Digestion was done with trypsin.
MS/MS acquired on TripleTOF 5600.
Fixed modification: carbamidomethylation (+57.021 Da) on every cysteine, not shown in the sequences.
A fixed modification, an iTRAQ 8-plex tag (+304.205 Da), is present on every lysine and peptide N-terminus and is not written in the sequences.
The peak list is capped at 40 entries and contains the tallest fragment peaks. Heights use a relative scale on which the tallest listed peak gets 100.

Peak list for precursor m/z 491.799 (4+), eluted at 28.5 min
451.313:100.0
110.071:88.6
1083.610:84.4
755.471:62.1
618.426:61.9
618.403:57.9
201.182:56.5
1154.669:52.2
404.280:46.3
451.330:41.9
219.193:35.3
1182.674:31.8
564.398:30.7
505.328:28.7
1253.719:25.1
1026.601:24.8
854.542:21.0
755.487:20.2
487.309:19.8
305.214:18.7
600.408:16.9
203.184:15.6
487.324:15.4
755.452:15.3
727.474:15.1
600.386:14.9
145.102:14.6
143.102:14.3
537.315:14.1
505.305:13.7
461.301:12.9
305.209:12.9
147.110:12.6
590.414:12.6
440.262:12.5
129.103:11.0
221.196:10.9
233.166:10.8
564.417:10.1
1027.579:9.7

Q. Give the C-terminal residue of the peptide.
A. K, lysine.

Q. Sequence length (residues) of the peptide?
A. It contains 13 residues.

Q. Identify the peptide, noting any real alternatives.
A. VTLHVGDGVAFLK
P(correct): 99%
Other candidates: none

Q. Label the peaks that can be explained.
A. 110.071 immonium H | 305.214 intact tag | 404.280 b1 | 451.313 y1 | 487.324 b2-H2O | 505.328 b2 | 564.398 y2 | 590.414 a3 | 600.408 b3-H2O | 618.403 b3 | 727.474 a4 | 755.471 b4 | 854.542 b5 | 1026.601 b7 | 1083.610 b8 | 1182.674 b9 | 1253.719 b10